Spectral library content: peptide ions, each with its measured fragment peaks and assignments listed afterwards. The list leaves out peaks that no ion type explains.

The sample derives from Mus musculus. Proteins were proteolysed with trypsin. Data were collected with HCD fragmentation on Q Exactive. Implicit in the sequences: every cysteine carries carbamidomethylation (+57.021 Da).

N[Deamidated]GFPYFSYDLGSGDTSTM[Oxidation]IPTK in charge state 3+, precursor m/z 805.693
248.160 17 y2
292.128 11 a3
327.201 8 y3-18
345.212 100 y3
366.129 15 int SYD
408.190 18 int FPY
458.295 15 y4
513.196 10 int FSYD
580.238 12 b5
605.332 11 y5
706.379 18 y6
727.306 13 b6
729.408 11 y7-64
773.312 31 int PYFSYD
793.410 33 y7
830.461 9 y8-64
894.459 23 y8
1009.486 9 y9
1066.505 13 y10
1210.557 13 y12
Posterior probability: 0.95